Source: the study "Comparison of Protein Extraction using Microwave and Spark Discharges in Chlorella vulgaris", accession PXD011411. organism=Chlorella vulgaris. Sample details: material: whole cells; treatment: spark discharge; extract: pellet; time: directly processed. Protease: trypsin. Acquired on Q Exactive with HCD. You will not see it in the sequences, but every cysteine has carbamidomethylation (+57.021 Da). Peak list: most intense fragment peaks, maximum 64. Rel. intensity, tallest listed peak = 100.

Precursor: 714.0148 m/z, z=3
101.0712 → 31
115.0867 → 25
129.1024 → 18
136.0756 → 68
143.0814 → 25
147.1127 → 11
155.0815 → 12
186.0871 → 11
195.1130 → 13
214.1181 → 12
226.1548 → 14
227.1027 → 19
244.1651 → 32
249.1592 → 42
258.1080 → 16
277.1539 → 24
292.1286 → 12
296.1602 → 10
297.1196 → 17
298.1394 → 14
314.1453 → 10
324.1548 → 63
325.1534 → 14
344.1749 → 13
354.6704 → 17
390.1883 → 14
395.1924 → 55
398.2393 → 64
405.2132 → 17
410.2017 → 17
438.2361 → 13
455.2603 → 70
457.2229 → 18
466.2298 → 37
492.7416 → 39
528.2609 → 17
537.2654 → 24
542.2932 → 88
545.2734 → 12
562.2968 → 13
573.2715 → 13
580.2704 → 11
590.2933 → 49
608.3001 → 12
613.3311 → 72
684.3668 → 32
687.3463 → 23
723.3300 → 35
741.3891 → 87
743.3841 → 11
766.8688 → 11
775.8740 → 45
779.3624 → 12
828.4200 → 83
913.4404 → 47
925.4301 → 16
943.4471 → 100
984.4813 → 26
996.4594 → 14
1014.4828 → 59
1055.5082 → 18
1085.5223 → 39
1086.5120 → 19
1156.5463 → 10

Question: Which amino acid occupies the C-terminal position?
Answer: K = lysine.

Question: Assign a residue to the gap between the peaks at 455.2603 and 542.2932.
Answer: A difference of 87.0329 is observed; it matches serine (S), residue mass 87.0320.

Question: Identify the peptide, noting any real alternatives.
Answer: LYQGGAPPEAAAADSGAASGPGPK 99%

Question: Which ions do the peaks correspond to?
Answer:
101.0712 immonium Q
115.0867 AA-CO internal
129.1024 y1-H2O
136.0756 immonium Y
143.0814 AA internal
147.1127 y1
155.0815 GP internal
186.0871 QG internal
195.1130 PP internal
214.1181 AAA internal
226.1548 y2-H2O
227.1027 PE internal
244.1651 y2
249.1592 a2
258.1080 AAD internal
277.1539 b2
292.1286 YQ internal
298.1394 PEA internal
314.1453 QGGA internal
324.1548 PPE internal
395.1924 APPE internal
398.2393 y4
405.2132 b3
438.2361 y5-NH3
455.2603 y5
466.2298 PPEAA internal
537.2654 PPEAAA internal
542.2932 y6
562.2968 a6
573.2715 b6-NH3
590.2933 b6
613.3311 y7
684.3668 y8
687.3463 b7
741.3891 y9
766.8688 y18-H2O^2+
775.8740 y18^2+
828.4200 y10
913.4404 b9
925.4301 y11-H2O
943.4471 y11
984.4813 b10
1014.4828 y12
1055.5082 b11
1085.5223 y13

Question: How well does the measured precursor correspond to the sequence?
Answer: Calculation gives m/z 714.0150, hence an error of -0.3 ppm.